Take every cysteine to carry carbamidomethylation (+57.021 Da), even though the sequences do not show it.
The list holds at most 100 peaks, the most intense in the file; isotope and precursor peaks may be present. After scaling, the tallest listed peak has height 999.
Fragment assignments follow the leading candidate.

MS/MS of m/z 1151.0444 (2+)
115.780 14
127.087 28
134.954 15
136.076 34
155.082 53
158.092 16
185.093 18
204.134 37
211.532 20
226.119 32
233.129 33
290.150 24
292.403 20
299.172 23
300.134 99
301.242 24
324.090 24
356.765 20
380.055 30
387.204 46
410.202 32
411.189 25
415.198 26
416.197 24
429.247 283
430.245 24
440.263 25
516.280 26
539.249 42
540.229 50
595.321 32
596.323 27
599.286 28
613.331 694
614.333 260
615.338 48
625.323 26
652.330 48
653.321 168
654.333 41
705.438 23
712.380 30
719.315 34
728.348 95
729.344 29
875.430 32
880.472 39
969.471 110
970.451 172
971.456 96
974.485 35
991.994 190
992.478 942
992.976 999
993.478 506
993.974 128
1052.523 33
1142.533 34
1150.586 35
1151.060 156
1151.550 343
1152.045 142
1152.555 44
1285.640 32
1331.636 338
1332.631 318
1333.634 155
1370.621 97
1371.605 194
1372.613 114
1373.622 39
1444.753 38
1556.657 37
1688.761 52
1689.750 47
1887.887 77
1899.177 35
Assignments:
204.13	y2 +GK
429.25	y4 +PQ
516.28	y5 +S
613.33	y6 +P
728.35	y7 +D
875.43	y8 +F
974.49	y9 +V
1331.64	y12 +PME
992.48	y18 2+
155.08	b2 +GP
415.20	b4 +YP
599.29	b6 +PS
970.45	b9 +Q[+0.9840]EI
1688.76	b15
595.32	y6-H2O
300.13	b3-H2O
127.09	a2
290.15	a3
387.20	a4
1142.53	prec-NH3 2+
185.09	int PS
226.12	int PQ
410.20	int PSPQ
411.19	int PPSQ[+0.9840]
540.23	int PPSQ[+0.9840]E
136.08	Imm-Y
614.33	y6 iso1
615.34	y6 iso2
971.46	b9 iso1
992.98	y18 2+ iso1
993.48	y18 2+ iso2
993.97	y18 2+ iso3
1332.63	y12 iso1
1333.63	y12 iso2
1689.75	b15 iso1
Assignment: GPYPPSQ[+0.9840]EIPMEVFDPSPQGK - confident, 98%
Modifications: deamidation on Q7
Molecular formula: C104H153N23O34S
Calculated monoisotopic mass: 2300.0671 Da
Precursor mass error: +3.1 ppm
Share of listed intensity explained: 70%
Cleavages seen: 12 of 20
Protein: Voltage-dependent L-type calcium channel subunit beta-1 (CACNB1, Q02641)
Residues: 10-30
Observed mass: 2300.074 Da
Order taken from the database: G1-P2, P5-S6, Q7-I9, P10-E12, P18-Q19, G20-K21

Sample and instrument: The material is from Homo sapiens. Enzymatic digestion was performed using trypsin. Fragmented using HCD.